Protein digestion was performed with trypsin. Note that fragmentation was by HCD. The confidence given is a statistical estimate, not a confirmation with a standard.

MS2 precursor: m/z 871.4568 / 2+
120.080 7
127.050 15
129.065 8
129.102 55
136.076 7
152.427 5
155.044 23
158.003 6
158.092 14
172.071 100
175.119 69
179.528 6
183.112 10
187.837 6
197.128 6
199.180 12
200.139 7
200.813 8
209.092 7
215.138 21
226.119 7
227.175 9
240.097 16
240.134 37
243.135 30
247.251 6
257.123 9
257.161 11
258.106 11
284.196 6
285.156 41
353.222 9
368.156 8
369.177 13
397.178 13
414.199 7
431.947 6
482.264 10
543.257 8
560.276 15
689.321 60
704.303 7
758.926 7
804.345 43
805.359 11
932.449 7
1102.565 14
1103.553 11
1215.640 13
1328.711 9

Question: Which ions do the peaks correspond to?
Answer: 155.044 is b2-NH3+; 158.092 is y1-NH3+; 172.071 is b2+; 175.119 is y1+; 199.180 is internal LL-CO; 215.138 is internal LE-CO; 227.175 is internal LL; 240.097 is internal EQ-H2O; 243.135 is internal LE; 257.123 is internal QQ; 257.161 is a3+; 258.106 is internal EQ; 284.196 is internal LLG; 285.156 is b3+; 397.178 is b4-NH3+; 414.199 is b4+; 543.257 is y4-NH3+; 560.276 is y4+; 689.321 is y5+; 804.345 is y6+; 932.449 is y7+; 1102.565 is y9+; 1215.640 is y10+; 1328.711 is y11+

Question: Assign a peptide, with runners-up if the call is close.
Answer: GNLELLGLKN[Deamidated]EQQER
How sure: 99%

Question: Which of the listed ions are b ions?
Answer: b2, b3 and b4.

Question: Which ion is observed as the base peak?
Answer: The ion at m/z 172.071 is b2+, corresponding to the first 2 residues (GN), charge 1+.

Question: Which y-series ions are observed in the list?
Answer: y1, y4, y5, y6, y7, y9, y10 and y11.

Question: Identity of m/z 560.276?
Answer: m/z 560.276 = y4+; the last 4 residues (QQER), charge 1+.